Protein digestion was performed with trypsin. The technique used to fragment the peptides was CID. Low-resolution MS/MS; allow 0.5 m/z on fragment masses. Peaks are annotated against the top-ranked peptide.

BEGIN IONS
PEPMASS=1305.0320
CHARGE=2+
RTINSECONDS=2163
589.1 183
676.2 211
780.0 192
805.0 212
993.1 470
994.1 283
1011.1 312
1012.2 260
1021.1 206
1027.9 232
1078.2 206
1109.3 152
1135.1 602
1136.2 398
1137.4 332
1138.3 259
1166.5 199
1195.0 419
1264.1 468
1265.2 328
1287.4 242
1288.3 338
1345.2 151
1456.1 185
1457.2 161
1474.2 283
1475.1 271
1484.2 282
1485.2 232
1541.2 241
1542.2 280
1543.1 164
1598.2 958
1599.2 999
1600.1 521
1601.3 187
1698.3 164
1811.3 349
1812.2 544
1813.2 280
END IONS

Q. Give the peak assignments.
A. {"589.1": "y5+", "676.2": "y6+", "805.0": "y7+", "1021.1": "y9+", "1078.2": "y10+", "1135.1": "y11+", "1264.1": "y12+", "1484.2": "y14+", "1541.2": "y15+", "1598.2": "y16+", "1811.3": "y19+", "1027.9": "y22++", "1109.3": "y23++", "1166.5": "y25++", "1195.0": "y26++", "1011.1": "b12+", "1345.2": "b16+", "1474.2": "b17+", "780.0": "b9-H2O+", "993.1": "b12-H2O+", "1456.1": "b17-H2O+", "994.1": "b12-H2O+ isotope", "1136.2": "y11+ isotope", "1265.2": "y12+ isotope", "1457.2": "b17-H2O+ isotope", "1475.1": "b17+ isotope", "1485.2": "y14+ isotope", "1542.2": "y15+ isotope", "1599.2": "y16+ isotope"}

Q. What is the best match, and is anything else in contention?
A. YGGGGYGGEGGVGGGYEGGSEESSEEPK
ID confidence: very high

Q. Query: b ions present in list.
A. b12, b16 and b17.

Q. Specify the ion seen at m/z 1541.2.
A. You are looking at y15+ at m/z 1541.2, which corresponds to the last 15 residues (GGYEGGSEESSEEPK), charge 1+.